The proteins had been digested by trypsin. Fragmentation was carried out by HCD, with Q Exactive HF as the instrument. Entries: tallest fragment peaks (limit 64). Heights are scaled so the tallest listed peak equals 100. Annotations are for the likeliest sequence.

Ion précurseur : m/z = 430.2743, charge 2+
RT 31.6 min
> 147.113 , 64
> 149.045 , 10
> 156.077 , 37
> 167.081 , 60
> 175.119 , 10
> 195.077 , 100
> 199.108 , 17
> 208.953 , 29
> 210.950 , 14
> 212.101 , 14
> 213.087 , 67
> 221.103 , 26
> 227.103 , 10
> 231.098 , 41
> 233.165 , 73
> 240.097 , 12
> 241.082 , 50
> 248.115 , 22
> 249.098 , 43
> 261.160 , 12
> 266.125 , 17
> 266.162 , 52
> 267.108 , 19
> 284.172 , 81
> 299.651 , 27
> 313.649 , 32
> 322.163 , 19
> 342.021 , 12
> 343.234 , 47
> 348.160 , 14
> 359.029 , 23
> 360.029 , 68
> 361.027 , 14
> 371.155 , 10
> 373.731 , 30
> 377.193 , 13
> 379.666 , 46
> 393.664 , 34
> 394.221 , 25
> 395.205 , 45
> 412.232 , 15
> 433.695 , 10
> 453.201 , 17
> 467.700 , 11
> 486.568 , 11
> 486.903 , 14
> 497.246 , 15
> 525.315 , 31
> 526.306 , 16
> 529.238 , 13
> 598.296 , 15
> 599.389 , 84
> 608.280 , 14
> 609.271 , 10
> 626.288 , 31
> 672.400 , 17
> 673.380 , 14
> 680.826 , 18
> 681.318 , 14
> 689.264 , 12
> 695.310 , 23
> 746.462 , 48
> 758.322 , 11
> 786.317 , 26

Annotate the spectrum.
- y1 +K, 147.113
- y3 +PV, 343.234
- y6 +GAK, 599.389
- y7 +F, 746.462
- y7^2+, 373.731
- b2 +LF, 261.160
- a2, 233.165

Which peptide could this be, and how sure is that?
LFGAKPVK
Probability: 0.90

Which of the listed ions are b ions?
b2.